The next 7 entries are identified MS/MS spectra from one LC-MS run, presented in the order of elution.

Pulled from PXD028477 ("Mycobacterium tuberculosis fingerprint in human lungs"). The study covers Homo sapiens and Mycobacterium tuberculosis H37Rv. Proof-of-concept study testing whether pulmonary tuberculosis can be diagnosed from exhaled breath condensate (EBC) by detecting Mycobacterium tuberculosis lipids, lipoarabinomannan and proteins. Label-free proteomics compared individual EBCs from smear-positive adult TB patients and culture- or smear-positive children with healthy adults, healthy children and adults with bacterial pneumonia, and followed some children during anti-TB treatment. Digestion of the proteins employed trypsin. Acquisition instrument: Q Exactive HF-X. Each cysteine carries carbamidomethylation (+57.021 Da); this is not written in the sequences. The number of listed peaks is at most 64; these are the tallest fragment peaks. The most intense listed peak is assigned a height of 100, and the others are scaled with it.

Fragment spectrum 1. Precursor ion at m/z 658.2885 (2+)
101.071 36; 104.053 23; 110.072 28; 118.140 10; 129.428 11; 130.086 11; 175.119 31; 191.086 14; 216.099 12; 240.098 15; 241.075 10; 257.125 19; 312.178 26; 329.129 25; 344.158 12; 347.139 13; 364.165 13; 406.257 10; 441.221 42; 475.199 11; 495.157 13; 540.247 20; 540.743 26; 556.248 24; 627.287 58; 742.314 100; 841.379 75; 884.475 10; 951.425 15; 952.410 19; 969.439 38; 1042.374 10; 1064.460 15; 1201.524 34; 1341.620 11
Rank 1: MSQQVDADEHR
Estimated confidence: firm
Mods: none
Molecular formula: C51H82N18O21S
Precursor mass error: +0.1 ppm
Precursor neutral mass: 1314.562 Da
Residues the ladder does not order: M1-Q3
Annotation:
101.071 36 Q immonium; 104.053 23 M immonium; 110.072 28 H immonium; 118.140 10 unknown; 129.428 11 unknown; 130.086 11 unknown; 175.119 31 y1; 191.086 14 a2; 216.099 12 internal SQ; 240.098 15 unknown; 241.075 10 unknown; 257.125 19 internal QQ; 312.178 26 y2; 329.129 25 b3-H2O; 344.158 12 internal SQQ; 347.139 13 b3; 364.165 13 unknown; 406.257 10 unknown; 441.221 42 y3; 475.199 11 b4; 495.157 13 unknown; 540.247 20 y9-H2O^2; 540.743 26 y9-NH3^2; 556.248 24 y4; 627.287 58 y5; 742.314 100 y6; 841.379 75 y7; 884.475 10 unknown; 951.425 15 y8-H2O; 952.410 19 y8-NH3; 969.439 38 y8; 1042.374 10 unknown; 1064.460 15 unknown; 1201.524 34 unknown; 1341.620 11 unknown

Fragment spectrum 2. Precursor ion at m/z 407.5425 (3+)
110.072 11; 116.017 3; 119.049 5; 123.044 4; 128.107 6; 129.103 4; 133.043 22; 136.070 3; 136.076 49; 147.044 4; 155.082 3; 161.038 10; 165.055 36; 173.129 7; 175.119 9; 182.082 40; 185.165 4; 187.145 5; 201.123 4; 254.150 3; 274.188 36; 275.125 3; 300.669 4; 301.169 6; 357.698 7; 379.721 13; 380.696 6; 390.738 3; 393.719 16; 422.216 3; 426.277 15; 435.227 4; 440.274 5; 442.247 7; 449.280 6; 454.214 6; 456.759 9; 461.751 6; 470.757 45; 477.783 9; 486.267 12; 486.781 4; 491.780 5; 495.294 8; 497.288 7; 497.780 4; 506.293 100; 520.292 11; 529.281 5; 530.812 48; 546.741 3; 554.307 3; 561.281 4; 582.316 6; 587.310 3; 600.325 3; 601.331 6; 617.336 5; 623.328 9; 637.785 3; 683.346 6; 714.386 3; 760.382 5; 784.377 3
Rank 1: VTIM[+15.9949]HHPDVR
Estimated confidence: good
Mods: oxidation on M4
Molecular formula: C52H85N17O15S
Precursor mass error: -6.1 ppm
Precursor neutral mass: 1219.606 Da
Residues the ladder does not order: P7-D8
Annotation:
110.072 11 H immonium; 116.017 3 unknown; 119.049 5 unknown; 123.044 4 unknown; 128.107 6 unknown; 129.103 4 unknown; 133.043 22 unknown; 136.070 3 unknown; 136.076 49 unknown; 147.044 4 unknown; 155.082 3 unknown; 161.038 10 unknown; 165.055 36 unknown; 173.129 7 a2; 175.119 9 y1; 182.082 40 unknown; 185.165 4 unknown; 187.145 5 unknown; 201.123 4 b2; 254.150 3 unknown; 274.188 36 y2; 275.125 3 unknown; 300.669 4 unknown; 301.169 6 unknown; 357.698 7 unknown; 379.721 13 unknown; 380.696 6 y6^2; 390.738 3 unknown; 393.719 16 unknown; 422.216 3 y7-CH4SO^2; 426.277 15 unknown; 435.227 4 unknown; 440.274 5 unknown; 442.247 7 unknown; 449.280 6 unknown; 454.214 6 y7^2; 456.759 9 unknown; 461.751 6 unknown; 470.757 45 unknown; 477.783 9 unknown; 486.267 12 y4; 486.781 4 unknown; 491.780 5 unknown; 495.294 8 unknown; 497.288 7 unknown; 497.780 4 unknown; 506.293 100 unknown; 520.292 11 unknown; 529.281 5 y9-CH4SO^2; 530.812 48 unknown; 546.741 3 unknown; 554.307 3 unknown; 561.281 4 y9^2; 582.316 6 unknown; 587.310 3 unknown; 600.325 3 unknown; 601.331 6 unknown; 617.336 5 unknown; 623.328 9 y5; 637.785 3 unknown; 683.346 6 unknown; 714.386 3 unknown; 760.382 5 y6; 784.377 3 unknown

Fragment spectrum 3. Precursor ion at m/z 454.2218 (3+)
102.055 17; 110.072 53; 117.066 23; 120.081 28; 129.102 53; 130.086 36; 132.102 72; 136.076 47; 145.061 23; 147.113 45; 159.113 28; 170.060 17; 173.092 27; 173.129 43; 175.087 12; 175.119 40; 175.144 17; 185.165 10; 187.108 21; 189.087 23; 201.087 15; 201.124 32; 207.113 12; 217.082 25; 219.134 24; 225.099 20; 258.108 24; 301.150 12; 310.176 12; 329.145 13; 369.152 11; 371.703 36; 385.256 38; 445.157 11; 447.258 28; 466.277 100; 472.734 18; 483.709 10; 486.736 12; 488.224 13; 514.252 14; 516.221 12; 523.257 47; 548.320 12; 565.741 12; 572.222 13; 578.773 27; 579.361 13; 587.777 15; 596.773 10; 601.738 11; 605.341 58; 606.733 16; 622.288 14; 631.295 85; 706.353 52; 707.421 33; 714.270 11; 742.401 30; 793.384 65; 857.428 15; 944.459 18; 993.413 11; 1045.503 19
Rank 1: VSETSDHGYPIR
Estimated confidence: firm
Mods: none
Molecular formula: C58H89N17O21
Precursor mass error: +1.2 ppm
Precursor neutral mass: 1359.644 Da
Residues the ladder does not order: P10-I11
Annotation:
102.055 17 E immonium; 110.072 53 H immonium; 117.066 23 unknown; 120.081 28 unknown; 129.102 53 unknown; 130.086 36 unknown; 132.102 72 unknown; 136.076 47 Y immonium; 145.061 23 unknown; 147.113 45 unknown; 159.113 28 a2; 170.060 17 unknown; 173.092 27 unknown; 173.129 43 unknown; 175.087 12 unknown; 175.119 40 y1; 175.144 17 unknown; 185.165 10 unknown; 187.108 21 b2; 189.087 23 unknown; 201.087 15 unknown; 201.124 32 unknown; 207.113 12 unknown; 217.082 25 unknown; 219.134 24 unknown; 225.099 20 unknown; 258.108 24 unknown; 301.150 12 unknown; 310.176 12 unknown; 329.145 13 unknown; 369.152 11 unknown; 371.703 36 y6^2; 385.256 38 y3; 445.157 11 unknown; 447.258 28 unknown; 466.277 100 unknown; 472.734 18 y8^2; 483.709 10 unknown; 486.736 12 unknown; 488.224 13 unknown; 514.252 14 y9-H2O^2; 516.221 12 unknown; 523.257 47 y9^2; 548.320 12 y4; 565.741 12 unknown; 572.222 13 unknown; 578.773 27 y10-H2O^2; 579.361 13 unknown; 587.777 15 y10^2; 596.773 10 unknown; 601.738 11 unknown; 605.341 58 y5; 606.733 16 unknown; 622.288 14 y11-H2O^2; 631.295 85 y11^2; 706.353 52 unknown; 707.421 33 unknown; 714.270 11 unknown; 742.401 30 y6; 793.384 65 unknown; 857.428 15 y7; 944.459 18 y8; 993.413 11 unknown; 1045.503 19 y9

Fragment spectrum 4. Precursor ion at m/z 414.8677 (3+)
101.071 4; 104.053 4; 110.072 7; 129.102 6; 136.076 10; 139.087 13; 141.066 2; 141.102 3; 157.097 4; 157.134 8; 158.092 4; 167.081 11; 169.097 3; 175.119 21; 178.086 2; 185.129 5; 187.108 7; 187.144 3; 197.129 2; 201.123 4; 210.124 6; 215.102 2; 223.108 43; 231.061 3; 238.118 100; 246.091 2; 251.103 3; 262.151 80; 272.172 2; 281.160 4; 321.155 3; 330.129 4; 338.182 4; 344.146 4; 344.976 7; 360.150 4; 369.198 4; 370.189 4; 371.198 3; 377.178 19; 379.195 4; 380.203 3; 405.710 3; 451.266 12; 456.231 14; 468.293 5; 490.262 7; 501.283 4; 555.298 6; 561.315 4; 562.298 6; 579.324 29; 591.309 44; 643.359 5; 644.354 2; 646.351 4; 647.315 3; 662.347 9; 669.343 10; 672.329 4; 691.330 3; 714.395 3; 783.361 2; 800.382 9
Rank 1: IDDVMNVSGHR
Estimated confidence: good
Mods: none
Molecular formula: C50H83N17O18S
Precursor mass error: -0.8 ppm
Precursor neutral mass: 1241.581 Da
Residues the ladder does not order: I1-D3, G9-H10
Annotation:
101.071 4 unknown; 104.053 4 M immonium; 110.072 7 H immonium; 129.102 6 unknown; 136.076 10 unknown; 139.087 13 unknown; 141.066 2 unknown; 141.102 3 unknown; 157.097 4 unknown; 157.134 8 unknown; 158.092 4 y1-NH3; 167.081 11 unknown; 169.097 3 unknown; 175.119 21 y1; 178.086 2 unknown; 185.129 5 unknown; 187.108 7 unknown; 187.144 3 unknown; 197.129 2 unknown; 201.123 4 a2; 210.124 6 unknown; 215.102 2 unknown; 223.108 43 unknown; 231.061 3 unknown; 238.118 100 unknown; 246.091 2 unknown; 251.103 3 unknown; 262.151 80 unknown; 272.172 2 unknown; 281.160 4 unknown; 321.155 3 unknown; 330.129 4 unknown; 338.182 4 unknown; 344.146 4 b3; 344.976 7 unknown; 360.150 4 unknown; 369.198 4 y3; 370.189 4 unknown; 371.198 3 unknown; 377.178 19 unknown; 379.195 4 unknown; 380.203 3 unknown; 405.710 3 unknown; 451.266 12 unknown; 456.231 14 y4; 468.293 5 unknown; 490.262 7 unknown; 501.283 4 unknown; 555.298 6 y5; 561.315 4 unknown; 562.298 6 unknown; 579.324 29 unknown; 591.309 44 unknown; 643.359 5 unknown; 644.354 2 unknown; 646.351 4 unknown; 647.315 3 unknown; 662.347 9 unknown; 669.343 10 y6; 672.329 4 unknown; 691.330 3 unknown; 714.395 3 unknown; 783.361 2 y7-NH3; 800.382 9 y7

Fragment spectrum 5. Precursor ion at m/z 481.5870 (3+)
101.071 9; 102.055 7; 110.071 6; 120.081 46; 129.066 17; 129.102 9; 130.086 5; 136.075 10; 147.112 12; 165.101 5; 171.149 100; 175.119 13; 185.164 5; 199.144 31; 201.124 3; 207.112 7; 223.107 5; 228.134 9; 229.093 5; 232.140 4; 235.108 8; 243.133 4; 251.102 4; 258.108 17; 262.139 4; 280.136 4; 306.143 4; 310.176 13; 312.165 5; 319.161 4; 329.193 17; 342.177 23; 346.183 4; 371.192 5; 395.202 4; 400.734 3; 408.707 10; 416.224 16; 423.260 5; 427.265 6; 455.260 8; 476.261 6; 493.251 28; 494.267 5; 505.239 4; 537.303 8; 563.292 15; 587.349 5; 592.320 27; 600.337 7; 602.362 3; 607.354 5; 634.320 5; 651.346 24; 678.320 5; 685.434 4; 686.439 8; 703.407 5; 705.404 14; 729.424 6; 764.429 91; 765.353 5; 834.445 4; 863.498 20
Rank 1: GVHTVIASDFSPGR
Estimated confidence: firm
Mods: none
Molecular formula: C63H99N19O20
Precursor mass error: +5.4 ppm
Precursor neutral mass: 1441.739 Da
Residues the ladder does not order: G1-T4
Annotation:
101.071 9 unknown; 102.055 7 unknown; 110.071 6 H immonium; 120.081 46 F immonium; 129.066 17 unknown; 129.102 9 a2; 130.086 5 unknown; 136.075 10 unknown; 147.112 12 unknown; 165.101 5 y3^2; 171.149 100 unknown; 175.119 13 y1; 185.164 5 unknown; 199.144 31 unknown; 201.124 3 unknown; 207.112 7 unknown; 223.107 5 unknown; 228.134 9 unknown; 229.093 5 unknown; 232.140 4 y2; 235.108 8 unknown; 243.133 4 unknown; 251.102 4 unknown; 258.108 17 unknown; 262.139 4 unknown; 280.136 4 unknown; 306.143 4 unknown; 310.176 13 unknown; 312.165 5 y3-NH3; 319.161 4 unknown; 329.193 17 y3; 342.177 23 unknown; 346.183 4 unknown; 371.192 5 unknown; 395.202 4 b4; 400.734 3 unknown; 408.707 10 unknown; 416.224 16 y4; 423.260 5 unknown; 427.265 6 unknown; 455.260 8 unknown; 476.261 6 b5-H2O; 493.251 28 unknown; 494.267 5 b5; 505.239 4 unknown; 537.303 8 unknown; 563.292 15 y5; 587.349 5 unknown; 592.320 27 unknown; 600.337 7 unknown; 602.362 3 unknown; 607.354 5 b6; 634.320 5 unknown; 651.346 24 unknown; 678.320 5 y6; 685.434 4 unknown; 686.439 8 unknown; 703.407 5 unknown; 705.404 14 unknown; 729.424 6 unknown; 764.429 91 unknown; 765.353 5 y7; 834.445 4 unknown; 863.498 20 unknown
Looks chimeric with: GAELVFNGR, 2+, precursor 481.76. Ions: b2 (129.066) | b3 (258.108) | y3 (346.183) | b4 (371.192) | y4 (493.251) | y5 (592.320) | y6 (705.404) | y7 (834.445)

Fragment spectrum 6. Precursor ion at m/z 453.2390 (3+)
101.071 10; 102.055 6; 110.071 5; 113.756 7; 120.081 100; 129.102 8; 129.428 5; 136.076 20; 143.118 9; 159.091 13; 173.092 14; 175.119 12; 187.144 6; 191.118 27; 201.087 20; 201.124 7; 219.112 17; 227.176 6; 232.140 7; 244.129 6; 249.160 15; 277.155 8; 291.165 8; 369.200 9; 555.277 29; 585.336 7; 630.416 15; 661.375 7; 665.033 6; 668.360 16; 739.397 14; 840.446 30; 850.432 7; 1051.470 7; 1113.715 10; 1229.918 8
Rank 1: FAEAVTAIWHGR
Estimated confidence: firm
Mods: none
Molecular formula: C63H92N18O16
Precursor mass error: +1.0 ppm
Precursor neutral mass: 1356.695 Da
Residues the ladder does not order: F1-A2, E3-V5
Annotation:
101.071 10 unknown; 102.055 6 E immonium; 110.071 5 H immonium; 113.756 7 unknown; 120.081 100 F immonium; 129.102 8 unknown; 129.428 5 unknown; 136.076 20 unknown; 143.118 9 unknown; 159.091 13 W immonium; 173.092 14 internal TA; 175.119 12 y1; 187.144 6 unknown; 191.118 27 a2; 201.087 20 internal AE; 201.124 7 internal VT; 219.112 17 b2; 227.176 6 unknown; 232.140 7 y2; 244.129 6 unknown; 249.160 15 unknown; 277.155 8 unknown; 291.165 8 unknown; 369.200 9 y3; 555.277 29 y4; 585.336 7 unknown; 630.416 15 unknown; 661.375 7 unknown; 665.033 6 unknown; 668.360 16 y5; 739.397 14 y6; 840.446 30 y7; 850.432 7 unknown; 1051.470 7 unknown; 1113.715 10 unknown; 1229.918 8 unknown

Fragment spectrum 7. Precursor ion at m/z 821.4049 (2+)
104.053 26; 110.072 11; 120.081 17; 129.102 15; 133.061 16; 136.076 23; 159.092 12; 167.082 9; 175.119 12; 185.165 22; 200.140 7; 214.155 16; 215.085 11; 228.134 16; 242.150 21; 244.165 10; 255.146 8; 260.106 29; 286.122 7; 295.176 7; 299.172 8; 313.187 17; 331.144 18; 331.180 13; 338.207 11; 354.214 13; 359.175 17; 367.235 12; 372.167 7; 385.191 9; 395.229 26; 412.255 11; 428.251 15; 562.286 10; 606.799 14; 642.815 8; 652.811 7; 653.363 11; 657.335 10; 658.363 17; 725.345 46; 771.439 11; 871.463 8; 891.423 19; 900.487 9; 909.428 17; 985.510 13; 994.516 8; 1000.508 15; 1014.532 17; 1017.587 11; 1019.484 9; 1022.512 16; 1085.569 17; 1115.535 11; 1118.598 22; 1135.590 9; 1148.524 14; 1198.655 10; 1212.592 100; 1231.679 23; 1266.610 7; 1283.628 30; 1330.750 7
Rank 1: AGMVAPDETTYAFLR
Estimated confidence: firm
Mods: none
Molecular formula: C73H112N18O23S
Precursor mass error: +5.1 ppm
Precursor neutral mass: 1640.795 Da
Residues the ladder does not order: A1-M3, T9-L14
Annotation:
104.053 26 M immonium; 110.072 11 unknown; 120.081 17 F immonium; 129.102 15 unknown; 133.061 16 unknown; 136.076 23 Y immonium; 159.092 12 unknown; 167.082 9 unknown; 175.119 12 y1; 185.165 22 unknown; 200.140 7 unknown; 214.155 16 unknown; 215.085 11 unknown; 228.134 16 unknown; 242.150 21 unknown; 244.165 10 unknown; 255.146 8 unknown; 260.106 29 b3; 286.122 7 unknown; 295.176 7 unknown; 299.172 8 unknown; 313.187 17 unknown; 331.144 18 unknown; 331.180 13 a4; 338.207 11 unknown; 354.214 13 unknown; 359.175 17 b4; 367.235 12 unknown; 372.167 7 unknown; 385.191 9 unknown; 395.229 26 unknown; 412.255 11 unknown; 428.251 15 unknown; 562.286 10 unknown; 606.799 14 y10^2; 642.815 8 unknown; 652.811 7 unknown; 653.363 11 unknown; 657.335 10 unknown; 658.363 17 unknown; 725.345 46 unknown; 771.439 11 unknown; 871.463 8 y7; 891.423 19 unknown; 900.487 9 unknown; 909.428 17 unknown; 985.510 13 unknown; 994.516 8 unknown; 1000.508 15 y8; 1014.532 17 unknown; 1017.587 11 unknown; 1019.484 9 unknown; 1022.512 16 unknown; 1085.569 17 unknown; 1115.535 11 y9; 1118.598 22 unknown; 1135.590 9 unknown; 1148.524 14 unknown; 1198.655 10 unknown; 1212.592 100 y10; 1231.679 23 unknown; 1266.610 7 y11-NH3; 1283.628 30 y11; 1330.750 7 unknown